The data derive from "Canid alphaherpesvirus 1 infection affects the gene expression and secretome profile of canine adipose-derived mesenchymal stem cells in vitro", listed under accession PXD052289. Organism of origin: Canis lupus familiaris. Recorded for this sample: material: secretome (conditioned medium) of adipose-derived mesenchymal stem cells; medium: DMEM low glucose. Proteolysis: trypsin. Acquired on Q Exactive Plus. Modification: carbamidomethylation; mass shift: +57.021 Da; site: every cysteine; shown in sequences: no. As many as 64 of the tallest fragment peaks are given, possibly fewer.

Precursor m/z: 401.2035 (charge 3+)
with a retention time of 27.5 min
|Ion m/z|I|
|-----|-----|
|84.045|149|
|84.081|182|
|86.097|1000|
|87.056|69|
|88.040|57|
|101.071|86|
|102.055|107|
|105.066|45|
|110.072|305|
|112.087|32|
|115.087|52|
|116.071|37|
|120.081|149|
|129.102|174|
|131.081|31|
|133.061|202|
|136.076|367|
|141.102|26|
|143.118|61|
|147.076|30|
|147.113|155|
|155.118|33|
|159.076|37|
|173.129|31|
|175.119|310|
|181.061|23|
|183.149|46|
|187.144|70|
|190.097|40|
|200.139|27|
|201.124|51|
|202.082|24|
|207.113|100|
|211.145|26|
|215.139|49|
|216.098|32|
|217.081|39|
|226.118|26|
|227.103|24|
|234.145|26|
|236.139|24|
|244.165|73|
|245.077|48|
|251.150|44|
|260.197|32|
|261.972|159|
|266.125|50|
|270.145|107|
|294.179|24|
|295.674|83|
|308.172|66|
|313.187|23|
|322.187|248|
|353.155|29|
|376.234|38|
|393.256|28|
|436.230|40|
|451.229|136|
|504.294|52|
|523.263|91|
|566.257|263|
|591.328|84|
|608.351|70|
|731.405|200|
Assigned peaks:
ion	m/z
y1 +R	175.119
y2 +F	322.187
y3 +E	451.229
y3^2	226.118
y4 +D	566.257
b3 +GLH	308.172
b4 +Q	436.230
b5 +S	523.263
a2	143.118
int SI-CO	173.129
int SI	201.124
int QS	216.098
int DE-CO	217.081
int DE	245.077
int LH	251.150
int HQ	266.125
int HQS	353.155
imm(E-H2O)	84.045
imm(L/I)	86.097
imm(D)	88.040
imm(Q)	101.071
imm(E)	102.055
imm(H)	110.072
imm(R-NH3)	112.087
imm(F)	120.081
Proposed sequence: GLHQSIDEFR, almost certain, 99%
Protein match: Plectin (PLEC, A0A8I3N0L9) | Residues: 639-648 | Protein's organism: Canis lupus | Observed mass: 1200.589 Da | Stretches of unproven order: G1-H3